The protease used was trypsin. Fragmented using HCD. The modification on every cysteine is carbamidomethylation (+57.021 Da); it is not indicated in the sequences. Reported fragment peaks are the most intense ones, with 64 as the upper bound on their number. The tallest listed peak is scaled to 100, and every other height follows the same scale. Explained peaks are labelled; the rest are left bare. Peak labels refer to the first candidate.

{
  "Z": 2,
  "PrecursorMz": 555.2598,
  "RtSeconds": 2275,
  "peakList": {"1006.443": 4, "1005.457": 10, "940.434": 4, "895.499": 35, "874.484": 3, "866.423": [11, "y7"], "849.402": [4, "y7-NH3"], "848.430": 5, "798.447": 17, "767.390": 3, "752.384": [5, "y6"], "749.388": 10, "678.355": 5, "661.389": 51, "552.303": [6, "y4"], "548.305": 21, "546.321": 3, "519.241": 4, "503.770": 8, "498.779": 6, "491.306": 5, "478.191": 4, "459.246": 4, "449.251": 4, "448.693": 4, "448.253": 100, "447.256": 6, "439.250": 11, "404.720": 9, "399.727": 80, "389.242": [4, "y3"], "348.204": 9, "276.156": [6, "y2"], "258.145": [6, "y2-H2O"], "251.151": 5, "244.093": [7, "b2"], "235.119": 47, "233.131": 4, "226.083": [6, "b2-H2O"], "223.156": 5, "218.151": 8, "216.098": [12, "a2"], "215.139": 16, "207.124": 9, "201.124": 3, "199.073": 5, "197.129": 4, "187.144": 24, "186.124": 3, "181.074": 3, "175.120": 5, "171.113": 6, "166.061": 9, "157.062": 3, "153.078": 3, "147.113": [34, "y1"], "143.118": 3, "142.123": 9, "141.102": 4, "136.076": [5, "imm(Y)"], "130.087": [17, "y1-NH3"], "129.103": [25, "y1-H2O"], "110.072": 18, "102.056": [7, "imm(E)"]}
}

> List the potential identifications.
NENAEYIEK (firm)

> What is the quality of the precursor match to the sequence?
Error in ppm: +1.2 (calculated m/z 555.2591).

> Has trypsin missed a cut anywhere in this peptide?
The peptide contains none.

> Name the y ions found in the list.
y1, y2, y3, y4, y6 and y7.

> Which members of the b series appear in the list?
b2.